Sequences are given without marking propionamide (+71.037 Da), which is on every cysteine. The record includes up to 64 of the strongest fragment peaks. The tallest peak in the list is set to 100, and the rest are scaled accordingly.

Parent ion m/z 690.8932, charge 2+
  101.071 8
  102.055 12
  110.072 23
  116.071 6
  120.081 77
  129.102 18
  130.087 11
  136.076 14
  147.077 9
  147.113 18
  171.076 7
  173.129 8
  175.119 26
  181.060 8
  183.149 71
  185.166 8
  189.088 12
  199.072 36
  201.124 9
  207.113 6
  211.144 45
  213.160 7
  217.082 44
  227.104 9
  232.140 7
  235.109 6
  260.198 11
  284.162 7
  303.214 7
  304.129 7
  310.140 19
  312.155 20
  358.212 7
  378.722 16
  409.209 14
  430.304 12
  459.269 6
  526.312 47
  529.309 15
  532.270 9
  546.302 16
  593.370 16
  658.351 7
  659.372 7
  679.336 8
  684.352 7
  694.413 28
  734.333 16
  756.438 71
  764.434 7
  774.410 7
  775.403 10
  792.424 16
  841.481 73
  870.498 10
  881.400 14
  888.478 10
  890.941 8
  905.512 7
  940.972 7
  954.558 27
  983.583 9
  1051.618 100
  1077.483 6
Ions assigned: 1051.62 [y9], 120.08 [immonium F], 841.48 [y7], 183.15 [int IP-CO], 526.31 [y9^2+], 211.14 [int IP], 217.08 [b2], 199.07 [b2-H2O], 694.41 [y6], 954.56 [y8], 312.16 [b3-H2O], 147.11 [y1], 129.10 [y1-H2O], 593.37 [y5], 136.08 [immonium Y], 409.21 [b4-H2O], 430.30 [y4], 102.06 [a1], 189.09 [a2], 260.20 [y2], 130.09 [y1-NH3], 201.12 [int SI], 173.13 [int SI-CO], 358.21 [int PLF]
Putative peptide: ESIPLFTYGLIK
How sure: almost certain, 99%
Molecular formula: C67H105N13O18
Theoretical neutral mass: 1379.7701 Da
Matched intensity: 61%
Cleavages seen: 9 of 11
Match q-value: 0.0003
Measured neutral mass: 1379.772 Da
Stretches of unproven order: E1-S2, G9-L10
Likely co-fragmented peptide: IAQFLSDIPETVPLSAVNR, charge 3, m/z 690.71; its peaks: 175.12 [y1], 459.27 [y4], 546.30 [y5], 756.44 [y7], 775.40 [b7], 888.48 [b8]

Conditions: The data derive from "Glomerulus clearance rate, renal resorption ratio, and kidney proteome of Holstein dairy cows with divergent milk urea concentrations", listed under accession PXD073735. The sample derives from Bos taurus. Experimental condition: strain: German Holstein; material: kidney cortex and medulla; medium: total mixed ration, 15% crude protein. Protein digestion was performed with trypsin. Instrument of acquisition: Q Exactive HF.